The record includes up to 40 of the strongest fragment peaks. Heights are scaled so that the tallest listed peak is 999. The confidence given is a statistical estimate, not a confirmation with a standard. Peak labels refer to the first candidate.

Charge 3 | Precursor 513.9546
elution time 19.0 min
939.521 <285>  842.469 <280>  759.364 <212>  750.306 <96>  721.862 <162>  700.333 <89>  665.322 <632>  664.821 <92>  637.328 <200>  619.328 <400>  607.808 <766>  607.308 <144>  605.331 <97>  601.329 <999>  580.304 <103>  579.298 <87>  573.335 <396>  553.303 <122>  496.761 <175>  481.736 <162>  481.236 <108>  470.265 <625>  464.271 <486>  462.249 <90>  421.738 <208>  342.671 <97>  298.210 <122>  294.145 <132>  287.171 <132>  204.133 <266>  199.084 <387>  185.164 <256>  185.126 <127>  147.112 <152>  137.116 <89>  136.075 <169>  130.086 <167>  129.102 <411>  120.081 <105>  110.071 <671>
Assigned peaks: 110.071: imm. H; 129.102: y1-H2O; 130.086: y1-NH3; 147.112: y1; 204.133: y2; 421.738: y8++; 462.249: b8++; 464.271: b4; 470.265: y9++; 496.761: b9-H2O++; 553.303: b10-H2O++; 573.335: a5; 601.329: b5; 619.328: b11++; 637.328: int. PPQSLN; 842.469: y8; 939.521: y9
Possible peptides:
1. RLGHHPPQSLNVGK (0.99)
Precursor error: -0.7 ppm; Explained intensity: 58%; Bond coverage: 7 of 13; Order not shown by the fragments: R1-H4, P7-Q8, S9-N11

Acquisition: The analysed material came from Homo sapiens. Sample conditions: strain: HEK293; material: cells; method: SILAC labelling; fraction: 12. Proteins were cut into peptides with trypsin. The experiment used HCD for fragmentation.